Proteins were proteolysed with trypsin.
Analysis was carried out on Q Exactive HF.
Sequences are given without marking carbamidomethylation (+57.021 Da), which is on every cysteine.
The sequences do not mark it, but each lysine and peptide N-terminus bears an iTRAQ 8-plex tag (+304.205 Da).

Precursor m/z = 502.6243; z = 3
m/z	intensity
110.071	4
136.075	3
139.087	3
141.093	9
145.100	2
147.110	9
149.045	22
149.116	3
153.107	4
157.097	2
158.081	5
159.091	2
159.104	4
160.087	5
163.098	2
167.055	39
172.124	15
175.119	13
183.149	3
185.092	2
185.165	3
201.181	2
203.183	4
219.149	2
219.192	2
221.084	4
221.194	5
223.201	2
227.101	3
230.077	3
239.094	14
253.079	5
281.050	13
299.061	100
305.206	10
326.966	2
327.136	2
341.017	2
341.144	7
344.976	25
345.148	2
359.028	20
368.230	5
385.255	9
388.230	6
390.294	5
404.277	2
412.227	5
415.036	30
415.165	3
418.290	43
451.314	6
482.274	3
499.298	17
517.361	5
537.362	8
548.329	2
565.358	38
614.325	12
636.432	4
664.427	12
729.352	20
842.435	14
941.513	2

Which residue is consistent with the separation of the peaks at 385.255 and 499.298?
Observed 114.043, residue mass 114.043, matched to asparagine (N).

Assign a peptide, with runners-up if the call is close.
  LFVLDDNPIR | 99%

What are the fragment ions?
- 175.119: y1+
- 385.255: y3+
- 499.298: y4+
- 614.325: y5+
- 729.352: y6+
- 842.435: y7+
- 664.427: b3+
- 368.230: y3-NH3+
- 482.274: y4-NH3+
- 636.432: a3+

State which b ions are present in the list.
b3.

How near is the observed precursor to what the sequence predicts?
Since the calculated m/z is 502.6258, the error works out to -3.0 ppm.

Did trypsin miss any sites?
None were missed.

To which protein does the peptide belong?
Leucine rich repeat only protein 3 (A0A2R3SJZ5), residues 300 to 309.